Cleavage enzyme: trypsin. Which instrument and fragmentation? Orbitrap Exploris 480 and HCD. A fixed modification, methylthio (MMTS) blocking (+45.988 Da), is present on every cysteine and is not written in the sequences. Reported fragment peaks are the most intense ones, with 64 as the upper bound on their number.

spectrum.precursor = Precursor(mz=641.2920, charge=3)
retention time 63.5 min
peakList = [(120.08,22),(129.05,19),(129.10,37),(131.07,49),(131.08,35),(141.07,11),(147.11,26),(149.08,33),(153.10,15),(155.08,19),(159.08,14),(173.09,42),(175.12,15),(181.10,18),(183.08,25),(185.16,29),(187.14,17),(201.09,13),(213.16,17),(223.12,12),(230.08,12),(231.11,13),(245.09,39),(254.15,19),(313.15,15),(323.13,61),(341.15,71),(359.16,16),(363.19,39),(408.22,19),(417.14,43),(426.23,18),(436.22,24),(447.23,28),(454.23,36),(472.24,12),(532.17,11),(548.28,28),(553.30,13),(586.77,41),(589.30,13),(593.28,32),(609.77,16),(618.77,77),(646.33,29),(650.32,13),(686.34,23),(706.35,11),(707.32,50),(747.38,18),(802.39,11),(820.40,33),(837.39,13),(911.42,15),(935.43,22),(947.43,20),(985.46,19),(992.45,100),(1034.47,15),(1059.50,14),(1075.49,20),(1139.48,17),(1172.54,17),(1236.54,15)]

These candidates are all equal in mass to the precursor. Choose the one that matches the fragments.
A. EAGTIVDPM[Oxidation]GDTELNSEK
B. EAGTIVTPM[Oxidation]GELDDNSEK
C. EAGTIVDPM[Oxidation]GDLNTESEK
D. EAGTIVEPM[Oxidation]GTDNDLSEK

Candidate C, EAGTIVDPM[Oxidation]GDLNTESEK.

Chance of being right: 99%
What each peak is:
129.10 y1-H2O
131.08 int. GT-CO
141.07 int. GT-H2O
147.11 y1
159.08 int. GT
173.09 a2
183.08 b2-H2O
185.16 int. IV-CO
201.09 b2
213.16 int. IV
245.09 int. PM[Oxidation]
341.15 b4-H2O
359.16 b4
363.19 y3
417.14 int. DPM[Oxidation]G
454.23 b5-H2O
472.24 b5
553.30 b6-H2O
586.77 y11-CH4SO++
593.28 y5
609.77 y11-H2O++
618.77 y11++
686.34 b7
707.32 y6
802.39 y7-H2O
820.40 y7
935.43 y8
992.45 y9
1075.49 y10-CH4SO
1139.48 y10
1172.54 y11-CH4SO
1236.54 y11